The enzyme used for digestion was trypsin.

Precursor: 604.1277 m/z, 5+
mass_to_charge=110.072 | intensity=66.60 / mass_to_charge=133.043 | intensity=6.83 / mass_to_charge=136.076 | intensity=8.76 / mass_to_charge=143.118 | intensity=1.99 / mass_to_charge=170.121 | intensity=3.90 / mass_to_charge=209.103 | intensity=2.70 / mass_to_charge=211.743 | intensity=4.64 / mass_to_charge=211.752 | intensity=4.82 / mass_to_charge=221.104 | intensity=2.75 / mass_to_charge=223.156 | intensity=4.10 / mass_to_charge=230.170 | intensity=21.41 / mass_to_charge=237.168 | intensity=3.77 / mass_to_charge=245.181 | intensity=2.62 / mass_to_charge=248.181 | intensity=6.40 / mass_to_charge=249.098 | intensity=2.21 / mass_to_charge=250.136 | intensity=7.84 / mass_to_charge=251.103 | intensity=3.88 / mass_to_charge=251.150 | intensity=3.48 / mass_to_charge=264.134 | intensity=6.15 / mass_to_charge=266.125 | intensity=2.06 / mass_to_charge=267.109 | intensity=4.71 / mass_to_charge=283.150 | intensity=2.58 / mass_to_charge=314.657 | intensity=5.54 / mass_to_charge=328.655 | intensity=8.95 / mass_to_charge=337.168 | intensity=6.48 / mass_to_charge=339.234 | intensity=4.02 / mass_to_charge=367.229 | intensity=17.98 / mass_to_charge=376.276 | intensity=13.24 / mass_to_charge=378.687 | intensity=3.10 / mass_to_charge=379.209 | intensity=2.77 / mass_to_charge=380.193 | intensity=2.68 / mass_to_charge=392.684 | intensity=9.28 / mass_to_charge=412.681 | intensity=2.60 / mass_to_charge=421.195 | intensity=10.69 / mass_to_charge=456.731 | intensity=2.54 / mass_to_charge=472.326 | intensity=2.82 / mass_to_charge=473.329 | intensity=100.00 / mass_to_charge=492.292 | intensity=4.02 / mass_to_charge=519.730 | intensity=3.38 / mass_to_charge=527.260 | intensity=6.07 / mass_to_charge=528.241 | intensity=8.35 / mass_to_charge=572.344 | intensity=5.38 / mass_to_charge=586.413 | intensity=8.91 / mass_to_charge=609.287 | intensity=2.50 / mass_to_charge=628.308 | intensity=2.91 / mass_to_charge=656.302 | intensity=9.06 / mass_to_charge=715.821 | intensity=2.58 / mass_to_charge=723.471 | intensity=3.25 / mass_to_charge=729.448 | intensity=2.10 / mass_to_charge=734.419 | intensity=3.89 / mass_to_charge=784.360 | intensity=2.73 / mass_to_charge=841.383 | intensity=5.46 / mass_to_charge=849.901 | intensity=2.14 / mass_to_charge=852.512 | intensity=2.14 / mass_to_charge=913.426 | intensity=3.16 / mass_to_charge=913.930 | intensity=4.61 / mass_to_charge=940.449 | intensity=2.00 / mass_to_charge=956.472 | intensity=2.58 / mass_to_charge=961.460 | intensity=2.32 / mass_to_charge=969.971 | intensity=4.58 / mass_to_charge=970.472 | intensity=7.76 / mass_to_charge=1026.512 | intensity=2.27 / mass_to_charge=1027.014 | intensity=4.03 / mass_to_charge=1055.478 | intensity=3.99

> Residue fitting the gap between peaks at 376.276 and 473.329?
The match is proline (P): gap 97.053, residue mass 97.053.

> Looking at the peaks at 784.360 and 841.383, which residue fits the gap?
The gap amounts to 57.023; the matching residue is glycine (G) at residue mass 57.021.

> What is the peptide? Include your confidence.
{"[+229.1629]-HC[+57.0215]EQGVDYQTIHAGLLIEHLPK[+229.1629]": 0.99}

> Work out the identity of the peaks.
{"y2": 473.329, "imm. H": 110.072, "tag ion": 230.170, "b1": 367.229, "y1": 376.276, "b5²⁺": 421.195, "b4²⁺": 392.684, "b3": 656.302, "b3²⁺": 328.655, "y3": 586.413, "imm. Y": 136.076, "b7²⁺": 528.241, "b15²⁺ 13C": 970.472, "imm. C(cam)": 133.043, "b2²⁺": 264.134, "b2": 527.260, "b5": 841.383, "internal EH": 267.109, "b14²⁺ 13C": 913.930, "b15²⁺": 969.971, "internal IH-CO": 223.156, "b16²⁺ 13C": 1027.014, "a1": 339.234, "b7": 1055.478, "y2²⁺": 237.168, "internal IH": 251.150, "b7-NH3²⁺": 519.730, "y4": 723.471, "b14²⁺": 913.426, "a3": 628.308, "internal IHAG": 379.209, "b4": 784.360, "internal HA": 209.103, "internal IEH": 380.193, "b5-NH3²⁺": 412.681, "b10-NH3²⁺": 715.821, "b14³⁺": 609.287, "b15-NH3²⁺": 961.460, "b16²⁺": 1026.512, "internal EH-H2O": 249.098, "y5": 852.512, "internal HAG": 266.125, "b6": 940.449}

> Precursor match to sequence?
Calc. m/z 604.1274, error +0.5 ppm.

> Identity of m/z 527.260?
The peak at m/z 527.260 is the ion b2, which here means the first 2 residues (HC), charge 1+.

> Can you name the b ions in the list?
b1, b2, b3, b4, b5, b6, b7, b14, b15 and b16.

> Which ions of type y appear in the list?
y1, y2, y3, y4 and y5.